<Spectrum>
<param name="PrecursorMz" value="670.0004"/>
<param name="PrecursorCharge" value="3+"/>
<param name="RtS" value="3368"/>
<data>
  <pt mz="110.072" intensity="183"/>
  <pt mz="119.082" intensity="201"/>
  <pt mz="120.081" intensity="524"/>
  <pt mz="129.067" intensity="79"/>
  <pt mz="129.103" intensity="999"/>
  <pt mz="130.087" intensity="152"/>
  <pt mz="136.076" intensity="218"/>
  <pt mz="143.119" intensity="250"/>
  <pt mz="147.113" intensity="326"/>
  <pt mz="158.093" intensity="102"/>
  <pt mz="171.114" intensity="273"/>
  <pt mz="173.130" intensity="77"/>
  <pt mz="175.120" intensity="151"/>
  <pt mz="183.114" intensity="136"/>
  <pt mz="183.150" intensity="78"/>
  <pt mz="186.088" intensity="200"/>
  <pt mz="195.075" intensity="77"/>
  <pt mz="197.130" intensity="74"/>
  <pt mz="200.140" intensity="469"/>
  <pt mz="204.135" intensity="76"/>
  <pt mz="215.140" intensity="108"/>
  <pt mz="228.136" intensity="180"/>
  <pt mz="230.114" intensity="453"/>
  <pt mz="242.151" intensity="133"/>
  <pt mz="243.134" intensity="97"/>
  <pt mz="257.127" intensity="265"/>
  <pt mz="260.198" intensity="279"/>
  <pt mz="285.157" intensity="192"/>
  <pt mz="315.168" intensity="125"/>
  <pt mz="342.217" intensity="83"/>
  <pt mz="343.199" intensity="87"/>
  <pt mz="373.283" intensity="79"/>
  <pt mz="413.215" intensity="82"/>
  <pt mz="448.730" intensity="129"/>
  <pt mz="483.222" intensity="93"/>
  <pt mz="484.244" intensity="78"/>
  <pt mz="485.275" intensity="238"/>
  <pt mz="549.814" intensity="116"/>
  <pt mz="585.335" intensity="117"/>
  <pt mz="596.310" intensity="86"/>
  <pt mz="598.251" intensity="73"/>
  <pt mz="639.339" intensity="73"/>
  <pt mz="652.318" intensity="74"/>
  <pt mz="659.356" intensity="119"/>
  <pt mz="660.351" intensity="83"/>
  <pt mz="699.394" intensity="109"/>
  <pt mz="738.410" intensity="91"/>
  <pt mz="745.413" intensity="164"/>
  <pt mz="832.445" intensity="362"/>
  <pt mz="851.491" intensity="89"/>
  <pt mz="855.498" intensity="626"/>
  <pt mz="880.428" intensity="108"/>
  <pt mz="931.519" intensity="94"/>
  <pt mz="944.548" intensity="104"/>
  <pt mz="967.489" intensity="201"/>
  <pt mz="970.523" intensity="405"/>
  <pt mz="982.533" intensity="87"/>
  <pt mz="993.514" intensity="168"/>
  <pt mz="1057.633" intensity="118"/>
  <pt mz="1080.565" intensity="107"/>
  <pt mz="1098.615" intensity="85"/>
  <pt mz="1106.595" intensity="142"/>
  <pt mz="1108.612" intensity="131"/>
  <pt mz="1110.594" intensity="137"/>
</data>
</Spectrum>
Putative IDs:
* AANIESGGEFTVSGADEILK (90%)
PTMs: none
Formula: C86H138N22O33
Neutral mass: 2006.979 Da
Ion assignments: imm. F (120.081), y_1-H2O (129.103), y_1-NH3 (130.087), y_1 (147.113), b_3 (257.127), y_2 (260.198), y_3 (373.283), y_7 (745.413), y_8 (832.445), y_9 (931.519)

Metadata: Peptides were generated by digestion with trypsin. Fragmentation method: HCD.